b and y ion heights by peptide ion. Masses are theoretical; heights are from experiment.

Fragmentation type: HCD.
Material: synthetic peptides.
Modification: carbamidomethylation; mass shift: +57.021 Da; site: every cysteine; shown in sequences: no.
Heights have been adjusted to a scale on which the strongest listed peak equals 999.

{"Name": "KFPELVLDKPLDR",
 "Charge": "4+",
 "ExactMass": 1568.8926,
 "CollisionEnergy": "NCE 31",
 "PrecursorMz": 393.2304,
 "ms2": [[175.119, 204, "y1"], [250.645, 47, "y4^2"], [251.637, 9, "b4^2"], [276.171, 46, "b2"], [290.146, 23, "y2"], [314.692, 167, "y5^2"], [372.206, 130, "y6^2"], [373.223, 42, "b3"], [403.230, 55, "y3"], [428.748, 328, "y7^2"], [478.282, 156, "y8^2"], [500.283, 999, "y4"], [502.266, 230, "b4"], [615.350, 163, "b5"], [628.378, 213, "y5"], [714.419, 15, "b6"], [743.405, 236, "y6"], [856.489, 47, "y7"]]}

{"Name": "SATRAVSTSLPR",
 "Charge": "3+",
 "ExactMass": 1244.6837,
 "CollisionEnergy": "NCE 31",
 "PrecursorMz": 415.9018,
 "ms2": [[136.589, 18, "y2^2"], [159.076, 217, "b2"], [175.119, 219, "y1"], [193.132, 7, "y3^2"], [208.616, 44, "b4^2"], [244.135, 70, "b5^2"], [272.172, 606, "y2"], [287.171, 19, "y5^2"], [293.669, 27, "b6^2"], [337.185, 17, "b7^2"], [385.256, 253, "y3"], [387.709, 6, "b8^2"], [416.225, 202, "b4"], [472.288, 909, "y4"], [487.262, 342, "b5"], [493.791, 42, "y9^2"], [544.315, 999, "y10^2"], [573.336, 374, "y5"], [579.833, 239, "y11^2"], [586.331, 284, "b6"], [660.367, 468, "y6"], [673.363, 147, "b7"], [759.436, 22, "y7"], [774.410, 37, "b8"], [830.473, 42, "y8"], [861.442, 56, "b9"]]}

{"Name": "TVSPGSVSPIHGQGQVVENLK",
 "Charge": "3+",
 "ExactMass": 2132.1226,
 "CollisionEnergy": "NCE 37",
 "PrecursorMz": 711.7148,
 "ms2": [[147.113, 359, "y1"], [201.123, 999, "b2"], [260.197, 269, "y2"], [288.155, 196, "b3"], [374.240, 314, "y3"], [442.230, 50, "b5"], [503.282, 353, "y4"], [560.293, 26, "b12^2"], [602.351, 237, "y5"], [604.823, 431, "y11^2"], [624.323, 24, "b13^2"], [652.833, 22, "b14^2"], [661.365, 64, "y12^2"], [701.419, 128, "y6"], [709.891, 289, "y13^2"], [715.362, 20, "b8"], [753.407, 263, "y14^2"], [802.941, 54, "y15^2"], [812.415, 17, "b9"], [846.457, 104, "y16^2"], [874.968, 301, "y17^2"], [886.499, 173, "y8"], [923.495, 86, "y18^2"], [925.499, 24, "b10"], [937.474, 18, "b19^2"], [967.010, 54, "y19^2"], [1014.558, 70, "y9"], [1062.558, 54, "b11"], [1071.579, 442, "y10"], [1208.638, 206, "y11"], [1247.638, 40, "b13"], [1321.722, 26, "y12"], [1418.775, 98, "y13"], [1505.807, 39, "y14"]]}

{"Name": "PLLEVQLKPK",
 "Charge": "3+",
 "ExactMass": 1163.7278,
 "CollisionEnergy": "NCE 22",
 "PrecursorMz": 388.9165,
 "ms2": [[147.113, 256, "y1"], [211.144, 263, "b2"], [244.166, 247, "y2"], [356.739, 250, "y6^2"], [453.271, 404, "b4"], [477.803, 999, "y8^2"], [485.345, 468, "y4"], [534.345, 433, "y9^2"], [552.339, 311, "b5"], [613.403, 163, "y5"]]}